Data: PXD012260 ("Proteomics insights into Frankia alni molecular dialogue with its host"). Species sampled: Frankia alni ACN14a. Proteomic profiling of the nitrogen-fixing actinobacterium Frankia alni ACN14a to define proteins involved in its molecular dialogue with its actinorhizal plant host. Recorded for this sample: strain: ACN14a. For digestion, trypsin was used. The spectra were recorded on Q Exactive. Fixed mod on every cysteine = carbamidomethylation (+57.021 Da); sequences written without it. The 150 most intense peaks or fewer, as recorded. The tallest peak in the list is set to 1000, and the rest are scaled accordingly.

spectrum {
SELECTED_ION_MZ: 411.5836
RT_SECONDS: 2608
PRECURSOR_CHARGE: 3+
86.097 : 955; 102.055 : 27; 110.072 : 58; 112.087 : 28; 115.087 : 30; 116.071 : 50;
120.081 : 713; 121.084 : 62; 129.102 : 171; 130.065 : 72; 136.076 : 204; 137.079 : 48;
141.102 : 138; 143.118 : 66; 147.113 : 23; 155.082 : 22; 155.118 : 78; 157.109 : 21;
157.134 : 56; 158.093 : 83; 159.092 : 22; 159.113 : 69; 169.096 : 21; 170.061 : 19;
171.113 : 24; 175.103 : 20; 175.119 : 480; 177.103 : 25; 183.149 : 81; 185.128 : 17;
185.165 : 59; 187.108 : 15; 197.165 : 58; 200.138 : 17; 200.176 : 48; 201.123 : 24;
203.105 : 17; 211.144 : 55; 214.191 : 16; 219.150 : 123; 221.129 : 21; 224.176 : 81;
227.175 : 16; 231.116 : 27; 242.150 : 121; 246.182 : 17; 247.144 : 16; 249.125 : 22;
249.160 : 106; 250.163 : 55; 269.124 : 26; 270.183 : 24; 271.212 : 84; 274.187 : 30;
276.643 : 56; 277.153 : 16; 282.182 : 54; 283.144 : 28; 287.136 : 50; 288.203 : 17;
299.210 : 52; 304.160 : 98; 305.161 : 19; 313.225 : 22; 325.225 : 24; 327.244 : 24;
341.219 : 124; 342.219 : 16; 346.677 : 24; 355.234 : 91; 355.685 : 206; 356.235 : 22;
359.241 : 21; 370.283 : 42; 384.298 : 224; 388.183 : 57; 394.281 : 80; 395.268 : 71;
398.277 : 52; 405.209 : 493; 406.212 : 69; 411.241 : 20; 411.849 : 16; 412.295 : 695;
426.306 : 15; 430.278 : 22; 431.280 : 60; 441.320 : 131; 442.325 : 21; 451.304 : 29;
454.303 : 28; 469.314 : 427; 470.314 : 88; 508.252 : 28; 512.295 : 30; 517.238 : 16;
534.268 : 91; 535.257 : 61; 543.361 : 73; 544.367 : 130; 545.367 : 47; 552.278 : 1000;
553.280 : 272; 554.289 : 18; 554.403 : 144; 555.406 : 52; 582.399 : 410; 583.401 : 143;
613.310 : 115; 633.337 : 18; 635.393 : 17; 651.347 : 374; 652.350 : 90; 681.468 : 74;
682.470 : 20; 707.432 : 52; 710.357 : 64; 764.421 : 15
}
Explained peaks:
  86.097 imm L/I
  102.055 imm E
  112.087 imm R-NH3
  120.081 imm F
  121.084 imm F isotope
  143.118 int(GL-CO)
  157.109 y1-H2O
  157.134 int(LA-CO)
  158.093 y1-NH3
  171.113 int(GL)
  175.119 y1
  185.128 int(LA)
  200.176 a2
  211.144 b2-NH3
  219.150 int(VF-CO)
  221.129 int(FT-CO)
  242.150 int(GLA)
  247.144 int(VF)
  249.125 int(FT)
  270.183 int(VGL)
  276.643 y4 2+
  287.136 y2-NH3
  304.160 y2
  305.161 y2 isotope
  341.219 int(VGLA)
  342.219 int(VGLA) isotope
  355.234 int(GLAI)
  356.235 int(GLAI) isotope
  370.283 a4
  388.183 y3-NH3
  398.277 b4
  405.209 y3
  406.212 y3 isotope
  441.320 a5
  442.325 a5 isotope
  451.304 b5-H2O
  469.314 b5
  470.314 b5 isotope
  534.268 y4-H2O
  535.257 y4-NH3
  552.278 y4
  553.280 y4 isotope
  554.403 a6
  555.406 a6 isotope
  582.399 b6
  583.401 b6 isotope
  633.337 y5-H2O
  651.347 y5
  652.350 y5 isotope
  681.468 b7
  682.470 b7 isotope
Suggested sequence: KVGLAIVFTER (confidence 0.99)
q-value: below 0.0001 | Neutral mass: 1231.729 Da